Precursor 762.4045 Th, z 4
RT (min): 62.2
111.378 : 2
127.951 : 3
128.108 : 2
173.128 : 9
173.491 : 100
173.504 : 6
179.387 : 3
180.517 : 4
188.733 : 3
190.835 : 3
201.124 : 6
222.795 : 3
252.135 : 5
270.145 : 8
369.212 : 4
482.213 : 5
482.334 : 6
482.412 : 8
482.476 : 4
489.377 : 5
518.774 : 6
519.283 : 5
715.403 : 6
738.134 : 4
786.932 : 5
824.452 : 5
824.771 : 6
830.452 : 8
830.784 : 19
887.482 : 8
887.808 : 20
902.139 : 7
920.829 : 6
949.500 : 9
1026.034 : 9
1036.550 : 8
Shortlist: {"VTSVGNPTIK[+58.0055]PHSVPSHTLPSHPVTPSSK": "30%", "something unlisted": "70%"}
Explained peaks:
887.808 y(25) 3+ 13C
173.128 a(2)
949.500 b(18) 2+
887.482 y(25) 3+
1036.550 y(10)
270.145 b(3)-H2O
830.452 b(16) 2+
518.774 y(10) 2+
201.124 b(2)
715.403 y(7)
519.283 y(5)
786.932 b(15) 2+
369.212 b(4)-H2O

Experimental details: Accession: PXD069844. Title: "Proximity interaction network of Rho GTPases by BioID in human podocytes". The sample was prepared from Homo sapiens. The sample: material: immortalized podocytes, streptavidin pulldown; treatment: BioID bait Rac1; genotype: nucleotide-free mutant. The digesting enzyme was trypsin. Run on Orbitrap Fusion.